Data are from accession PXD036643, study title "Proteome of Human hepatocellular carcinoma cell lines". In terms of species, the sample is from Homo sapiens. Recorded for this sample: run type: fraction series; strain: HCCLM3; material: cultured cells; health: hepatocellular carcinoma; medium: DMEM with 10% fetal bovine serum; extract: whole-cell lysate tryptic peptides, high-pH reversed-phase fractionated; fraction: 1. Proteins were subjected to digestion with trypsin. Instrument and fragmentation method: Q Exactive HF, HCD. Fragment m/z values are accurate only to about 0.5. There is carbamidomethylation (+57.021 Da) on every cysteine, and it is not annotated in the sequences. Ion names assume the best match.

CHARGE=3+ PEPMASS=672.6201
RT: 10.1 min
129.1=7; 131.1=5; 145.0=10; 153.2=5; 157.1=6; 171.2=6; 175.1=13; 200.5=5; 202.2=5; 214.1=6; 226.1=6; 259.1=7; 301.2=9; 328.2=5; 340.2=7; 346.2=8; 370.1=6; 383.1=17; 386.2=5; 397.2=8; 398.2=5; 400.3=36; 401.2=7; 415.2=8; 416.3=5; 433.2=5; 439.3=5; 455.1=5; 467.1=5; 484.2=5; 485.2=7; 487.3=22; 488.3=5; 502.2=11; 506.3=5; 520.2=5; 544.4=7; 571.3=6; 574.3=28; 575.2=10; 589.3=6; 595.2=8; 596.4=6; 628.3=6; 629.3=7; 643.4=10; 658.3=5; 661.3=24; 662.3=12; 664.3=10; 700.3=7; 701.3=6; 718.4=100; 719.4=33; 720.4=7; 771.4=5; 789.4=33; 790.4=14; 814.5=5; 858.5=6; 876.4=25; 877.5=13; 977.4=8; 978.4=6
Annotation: y8 (718.4), y4 (400.3), y8 iso1 (719.4), y9 (789.4), y6 (574.3), y10 (876.4), y7 (661.3), y5 (487.3), y4-NH3 (383.1), y10 iso1 (877.5), y1 (175.1), y7 iso1 (662.3), b6-H2O (502.2), y6 iso1 (575.2), b2 (145.0), b8 (664.3), b4 (346.2), b5-H2O (415.2), y11 (977.4), y4 iso1 (401.2), b3 (259.1), y8-H2O (700.3), b7-H2O (589.3), y10-H2O (858.5), b4-H2O (328.2), y5 iso1 (488.3), b6 (520.2), y9-H2O (771.4), b5 (433.2)
Leading candidate: SGNSSSSGSGSGSTSAGSSSPGAR
Certainty: 99%
Also possible: none
Modified residues: none
Intensity explained: 69%
Protein match: Aspartyl/asparaginyl beta-hydroxylase (ASPH, Q12797)
Species: Homo sapiens
Measured neutral mass: 2014.838 Da
Termini: one end was not made by the enzyme
Order taken from the database: S1-G2, S7-G8, S9-S13, P21-A23